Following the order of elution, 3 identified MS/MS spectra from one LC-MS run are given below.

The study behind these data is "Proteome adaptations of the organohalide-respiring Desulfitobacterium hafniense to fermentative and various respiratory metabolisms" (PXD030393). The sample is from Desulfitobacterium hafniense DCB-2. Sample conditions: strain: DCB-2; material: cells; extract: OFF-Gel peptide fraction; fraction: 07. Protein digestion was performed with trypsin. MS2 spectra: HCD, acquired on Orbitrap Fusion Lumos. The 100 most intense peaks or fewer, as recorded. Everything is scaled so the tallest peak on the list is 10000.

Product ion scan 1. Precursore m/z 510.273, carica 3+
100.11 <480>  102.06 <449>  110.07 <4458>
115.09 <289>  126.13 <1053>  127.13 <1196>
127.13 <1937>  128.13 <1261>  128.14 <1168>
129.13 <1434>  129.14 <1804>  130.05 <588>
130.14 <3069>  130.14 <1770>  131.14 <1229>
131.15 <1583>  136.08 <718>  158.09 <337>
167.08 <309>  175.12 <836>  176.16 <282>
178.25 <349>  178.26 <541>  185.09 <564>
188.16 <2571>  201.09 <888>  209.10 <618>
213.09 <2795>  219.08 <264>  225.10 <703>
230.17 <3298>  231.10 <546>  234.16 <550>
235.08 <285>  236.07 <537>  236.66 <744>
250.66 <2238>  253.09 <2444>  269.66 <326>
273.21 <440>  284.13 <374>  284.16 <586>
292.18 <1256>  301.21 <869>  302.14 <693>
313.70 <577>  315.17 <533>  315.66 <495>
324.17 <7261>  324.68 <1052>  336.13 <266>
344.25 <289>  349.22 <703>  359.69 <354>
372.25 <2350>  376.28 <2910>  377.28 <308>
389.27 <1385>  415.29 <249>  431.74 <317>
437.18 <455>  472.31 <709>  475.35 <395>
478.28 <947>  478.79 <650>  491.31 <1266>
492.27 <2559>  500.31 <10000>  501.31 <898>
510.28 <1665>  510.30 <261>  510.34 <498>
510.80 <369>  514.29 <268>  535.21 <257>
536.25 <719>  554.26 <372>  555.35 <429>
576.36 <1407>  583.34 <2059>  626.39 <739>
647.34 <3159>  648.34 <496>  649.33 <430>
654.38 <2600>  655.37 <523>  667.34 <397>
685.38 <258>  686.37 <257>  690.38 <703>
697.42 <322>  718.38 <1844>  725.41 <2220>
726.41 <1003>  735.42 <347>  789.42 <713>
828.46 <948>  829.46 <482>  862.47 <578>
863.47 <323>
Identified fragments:
m/z 376.28: y1 +K(+229.16)
m/z 491.31: y2 +D
m/z 654.38: y3 +Y
m/z 725.41: y4 +A
m/z 862.47: y5 +H
m/z 431.74: y5++
m/z 253.09: b2 +DH
m/z 554.26: b5 +TTV
m/z 667.34: b6 +L
m/z 235.08: b2-H2O
m/z 336.13: b3-H2O
m/z 437.18: b4-H2O
m/z 536.25: b5-H2O
m/z 649.33: b6-H2O
m/z 225.10: a2
m/z 110.07: imm H
m/z 136.08: imm Y
m/z 230.17: cleaved tag
m/z 126.13: reporter
m/z 127.13: reporter
m/z 127.13: reporter
m/z 128.13: reporter
m/z 128.14: reporter
m/z 129.13: reporter
m/z 129.14: reporter
m/z 130.14: reporter
m/z 130.14: reporter
m/z 131.14: reporter
m/z 131.15: reporter
m/z 377.28: y1 13C
m/z 655.37: y3 13C
m/z 726.41: y4 13C
m/z 863.47: y5 13C
Top hit: DHTTVLHAYDK(+229.16)
Reliability: confident
Alternative assignments: none close
Calculated mass: 1527.7884 Da | Precursor neutral mass: 1527.797 Da

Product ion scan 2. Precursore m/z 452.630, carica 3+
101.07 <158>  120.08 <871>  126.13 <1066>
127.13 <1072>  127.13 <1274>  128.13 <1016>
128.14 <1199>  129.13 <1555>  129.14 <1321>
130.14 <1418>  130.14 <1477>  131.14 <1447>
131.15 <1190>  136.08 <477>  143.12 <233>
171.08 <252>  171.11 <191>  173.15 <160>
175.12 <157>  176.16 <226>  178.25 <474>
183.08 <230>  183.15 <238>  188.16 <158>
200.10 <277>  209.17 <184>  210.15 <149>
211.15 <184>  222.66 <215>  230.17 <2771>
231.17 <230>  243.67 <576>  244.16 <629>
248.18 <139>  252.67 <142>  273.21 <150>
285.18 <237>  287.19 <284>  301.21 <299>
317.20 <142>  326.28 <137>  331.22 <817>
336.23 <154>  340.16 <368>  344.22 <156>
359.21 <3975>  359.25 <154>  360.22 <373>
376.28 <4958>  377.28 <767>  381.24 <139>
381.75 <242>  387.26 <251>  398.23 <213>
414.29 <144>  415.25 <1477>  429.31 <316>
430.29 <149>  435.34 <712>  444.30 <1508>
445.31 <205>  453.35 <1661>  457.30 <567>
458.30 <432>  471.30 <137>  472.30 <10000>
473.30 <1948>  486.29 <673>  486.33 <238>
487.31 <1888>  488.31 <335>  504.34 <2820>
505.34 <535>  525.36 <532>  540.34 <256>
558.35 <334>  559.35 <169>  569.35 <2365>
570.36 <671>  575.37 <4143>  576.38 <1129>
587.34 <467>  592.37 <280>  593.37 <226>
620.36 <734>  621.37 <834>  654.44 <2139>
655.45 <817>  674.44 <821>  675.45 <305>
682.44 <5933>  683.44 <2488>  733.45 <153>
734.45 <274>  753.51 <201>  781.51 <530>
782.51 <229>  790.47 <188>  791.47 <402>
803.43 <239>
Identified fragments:
m/z 376.28: y1 +K(+229.16)
m/z 504.34: y2 +Q
m/z 252.67: y2++
m/z 575.37: y3 +A
m/z 674.44: y4 +V
m/z 359.21: b1 +(+229.16)-E
m/z 472.30: b2 +I
m/z 569.35: b3 +P
m/z 682.44: b4 +L
m/z 781.51: b5 +V
m/z 359.25: y1-NH3
m/z 486.33: y2-H2O
m/z 487.31: y2-NH3
m/z 244.16: y2-NH3++
m/z 558.35: y3-NH3
m/z 331.22: a1
m/z 444.30: a2
m/z 654.44: a4
m/z 753.51: a5
m/z 143.12: internal VA-CO
m/z 171.11: internal VA
m/z 183.15: internal IP-CO
m/z 200.10: internal AQ
m/z 211.15: internal IP
m/z 101.07: imm Q
m/z 230.17: cleaved tag
m/z 126.13: reporter
m/z 127.13: reporter
m/z 127.13: reporter
m/z 128.13: reporter
m/z 128.14: reporter
m/z 129.13: reporter
m/z 129.14: reporter
m/z 130.14: reporter
m/z 130.14: reporter
m/z 131.14: reporter
m/z 131.15: reporter
m/z 231.17: cleaved tag 13C
m/z 360.22: b1 13C
m/z 377.28: y1 13C
m/z 445.31: a2 13C
m/z 473.30: b2 13C
m/z 488.31: y2-NH3 13C
m/z 505.34: y2 13C
m/z 559.35: y3-NH3 13C
m/z 570.36: b3 13C
m/z 576.38: y3 13C
m/z 655.45: a4 13C
m/z 675.45: y4 13C
m/z 683.44: b4 13C
m/z 782.51: b5 13C
Top hit: (+229.16)-EIPLVAQK(+229.16)
Reliability: confident
Alternative assignments: none close
Calculated mass: 1354.8590 Da | Precursor neutral mass: 1354.868 Da

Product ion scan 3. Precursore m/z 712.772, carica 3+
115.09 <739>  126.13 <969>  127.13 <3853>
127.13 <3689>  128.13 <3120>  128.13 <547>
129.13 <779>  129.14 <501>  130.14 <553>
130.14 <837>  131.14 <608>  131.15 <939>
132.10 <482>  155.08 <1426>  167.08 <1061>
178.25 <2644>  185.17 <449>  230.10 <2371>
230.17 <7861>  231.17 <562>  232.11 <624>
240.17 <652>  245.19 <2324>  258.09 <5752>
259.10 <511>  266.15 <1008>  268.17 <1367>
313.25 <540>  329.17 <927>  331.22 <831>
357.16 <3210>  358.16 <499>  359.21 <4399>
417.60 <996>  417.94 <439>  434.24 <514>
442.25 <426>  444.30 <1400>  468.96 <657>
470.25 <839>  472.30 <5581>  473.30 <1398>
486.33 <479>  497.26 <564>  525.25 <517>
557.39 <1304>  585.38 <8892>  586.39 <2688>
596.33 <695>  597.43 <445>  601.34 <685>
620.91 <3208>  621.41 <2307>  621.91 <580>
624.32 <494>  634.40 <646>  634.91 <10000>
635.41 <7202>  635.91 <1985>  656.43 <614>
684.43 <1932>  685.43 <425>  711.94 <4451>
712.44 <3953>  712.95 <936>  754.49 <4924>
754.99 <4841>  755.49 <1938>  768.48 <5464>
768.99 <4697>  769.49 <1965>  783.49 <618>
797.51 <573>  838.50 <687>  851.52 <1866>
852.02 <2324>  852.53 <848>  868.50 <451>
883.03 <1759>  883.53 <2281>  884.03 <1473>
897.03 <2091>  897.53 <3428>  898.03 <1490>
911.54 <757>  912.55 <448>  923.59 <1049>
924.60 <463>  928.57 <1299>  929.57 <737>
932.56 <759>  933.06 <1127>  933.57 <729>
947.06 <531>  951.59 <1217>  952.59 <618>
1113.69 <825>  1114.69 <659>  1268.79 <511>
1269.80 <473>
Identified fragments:
m/z 132.10: y1 +L
m/z 245.19: y2 +L
m/z 601.34: y5 +PC(+57.02)V
m/z 868.50: y8 +PGL
m/z 359.21: b1 +(+229.16)-E
m/z 472.30: b2 +I
m/z 585.38: b3 +L
m/z 783.49: b5 +PT
m/z 911.54: b6 +Q
m/z 634.91: b7++ +K(+229.16)
m/z 768.48: b10++ +PGL
m/z 897.03: b12++ +PC(+57.02)
m/z 331.22: a1
m/z 444.30: a2
m/z 557.39: a3
m/z 755.49: a5
m/z 268.17: internal PGL
m/z 357.16: internal PC(+57.02)V
m/z 470.25: internal LPC(+57.02)V
m/z 525.25: internal PGLPC(+57.02)
m/z 624.32: internal PGLPC(+57.02)V
m/z 684.43: internal PTQK(+229.16)
m/z 838.50: internal PTQK(+229.16)PG
m/z 230.17: cleaved tag
m/z 126.13: reporter
m/z 127.13: reporter
m/z 127.13: reporter
m/z 128.13: reporter
m/z 128.13: reporter
m/z 129.13: reporter
m/z 129.14: reporter
m/z 130.14: reporter
m/z 130.14: reporter
m/z 131.14: reporter
m/z 131.15: reporter
m/z 231.17: cleaved tag 13C
m/z 358.16: internal PC(+57.02)V 13C
m/z 473.30: b2 13C
m/z 586.39: b3 13C
m/z 635.41: b7++ 13C
m/z 635.91: b7++ 13C2
m/z 685.43: internal PTQK(+229.16) 13C
m/z 768.99: b10++ 13C
m/z 769.49: b10++ 13C2
m/z 897.53: b12++ 13C
m/z 898.03: b12++ 13C2
m/z 912.55: b6 13C
Top hit: (+229.16)-EILPTQK(+229.16)PGLPC(+57.02)VLL
Reliability: confident
Alternative assignments: none close
Calculated mass: 2135.2794 Da | Precursor neutral mass: 2135.294 Da